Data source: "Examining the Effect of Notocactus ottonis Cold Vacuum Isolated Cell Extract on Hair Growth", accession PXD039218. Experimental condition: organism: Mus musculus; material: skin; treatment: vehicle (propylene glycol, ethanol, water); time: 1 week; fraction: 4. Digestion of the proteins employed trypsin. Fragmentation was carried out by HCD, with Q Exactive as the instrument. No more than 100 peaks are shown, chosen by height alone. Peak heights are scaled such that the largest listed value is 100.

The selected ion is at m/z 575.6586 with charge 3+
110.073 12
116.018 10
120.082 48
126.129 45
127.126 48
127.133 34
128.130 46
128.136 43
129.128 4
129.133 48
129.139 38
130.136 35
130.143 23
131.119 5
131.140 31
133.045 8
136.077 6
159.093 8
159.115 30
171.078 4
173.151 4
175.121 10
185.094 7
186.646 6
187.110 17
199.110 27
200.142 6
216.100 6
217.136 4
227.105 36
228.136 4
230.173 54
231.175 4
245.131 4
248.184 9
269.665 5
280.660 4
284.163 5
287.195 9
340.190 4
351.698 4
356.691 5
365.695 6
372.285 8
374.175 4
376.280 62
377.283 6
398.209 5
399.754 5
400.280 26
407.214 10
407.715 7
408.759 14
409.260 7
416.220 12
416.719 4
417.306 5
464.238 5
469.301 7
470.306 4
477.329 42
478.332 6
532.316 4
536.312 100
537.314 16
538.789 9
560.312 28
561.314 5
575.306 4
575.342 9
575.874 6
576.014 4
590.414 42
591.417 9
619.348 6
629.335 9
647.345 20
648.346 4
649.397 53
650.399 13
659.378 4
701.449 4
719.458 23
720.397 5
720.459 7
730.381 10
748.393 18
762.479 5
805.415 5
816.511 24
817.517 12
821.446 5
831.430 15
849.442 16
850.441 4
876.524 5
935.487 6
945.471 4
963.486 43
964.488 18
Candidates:
1) (+229.16)-GIC(+57.02)STTNILC(+57.02)K(+229.16) - 99%
Mods: a TMT 6/10/11-plex tag on the N-terminus, carbamidomethylation on C3, carbamidomethylation on C10 and a TMT 6/10/11-plex tag on K11 | Theoretical neutral mass: 1723.9367 Da | Mass error: +10.0 ppm | Intensity explained: 62% | Cleavages seen: 10 of 10 | From protein: Ribonuclease 4 (Rnase4, Q9JJH1) | Position in protein: 84-94 | Precursor neutral mass: 1723.954 Da
Peaks accounted for:
126.129: reporter ion
127.126: reporter ion
127.133: reporter ion
128.130: reporter ion
128.136: reporter ion
129.128: reporter ion
129.133: reporter ion
129.139: reporter ion
130.136: reporter ion
130.143: reporter ion
131.140: reporter ion
133.045: C(cam) immonium
230.173: whole tag
231.175: whole tag isotope
287.195: b1
372.285: a2
376.280: y1
377.283: y1 isotope
400.280: b2
532.316: a3
536.312: y2
537.314: y2 isotope
560.312: b3
561.314: b3 isotope
619.348: a4
629.335: b4-18
647.345: b4
648.346: b4 isotope
649.397: y3
650.399: y3 isotope
720.397: a5
730.381: b5-18
748.393: b5
762.479: y4
821.446: a6
831.430: b6-18
849.442: b6
850.441: b6 isotope
876.524: y5
935.487: a7
945.471: b7-18
963.486: b7
964.488: b7 isotope